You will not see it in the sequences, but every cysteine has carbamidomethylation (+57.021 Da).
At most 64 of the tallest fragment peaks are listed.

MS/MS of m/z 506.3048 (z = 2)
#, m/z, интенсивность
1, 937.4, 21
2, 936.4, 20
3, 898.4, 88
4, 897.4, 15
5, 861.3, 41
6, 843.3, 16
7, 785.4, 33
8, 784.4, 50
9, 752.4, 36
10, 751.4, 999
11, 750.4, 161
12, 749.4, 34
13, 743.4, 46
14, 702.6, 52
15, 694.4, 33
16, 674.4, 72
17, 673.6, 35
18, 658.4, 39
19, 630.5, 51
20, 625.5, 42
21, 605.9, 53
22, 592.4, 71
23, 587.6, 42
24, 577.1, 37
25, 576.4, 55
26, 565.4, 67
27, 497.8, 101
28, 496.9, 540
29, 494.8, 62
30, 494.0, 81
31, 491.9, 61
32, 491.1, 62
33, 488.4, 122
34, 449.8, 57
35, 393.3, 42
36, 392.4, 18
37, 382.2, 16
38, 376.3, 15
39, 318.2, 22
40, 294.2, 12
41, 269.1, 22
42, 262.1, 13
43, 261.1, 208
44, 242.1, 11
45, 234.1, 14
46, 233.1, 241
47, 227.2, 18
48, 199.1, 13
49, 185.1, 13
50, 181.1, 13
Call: LFGETTLVK[Label:2H(4)] (confidence 99%)
Modified residues: a SILAC label on K9
Molecular formula: C47H74[2H]4N10O14
Calculated mass: 1010.5950 Da
Backbone bonds with an ion: 5 of 8
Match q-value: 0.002
From protein: Kinetochore-associated protein 1 (KNTC1, P50748)
Location: 1299-1307
Taxon: Homo sapiens
Residues the ladder does not order: T5-V8
Ions assigned:
| m/z | ion |
|---|---|
| 233.1 | a(2) or y(2)-NH3 |
| 261.1 | b(2) |
| 318.2 | b(3) |
| 449.8 | y(8) 2+ |
| 496.9 | precursor-H2O 2+ |
| 565.4 | y(5) |
| 694.4 | y(6) |
| 751.4 | y(7) |
| 752.4 | y(7) M+1 |
| 861.3 | b(8) |
| 898.4 | y(8) |

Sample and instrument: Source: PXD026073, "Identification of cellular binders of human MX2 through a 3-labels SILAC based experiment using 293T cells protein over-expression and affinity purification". Sample species: Homo sapiens. Conditions of this sample: strain: 293T; material: cell lysate; extract: streptavidin affinity purification. Proteolysis was carried out with trypsin. The instrument was LTQ Orbitrap Velos. Fragment tolerance: 0.5 m/z.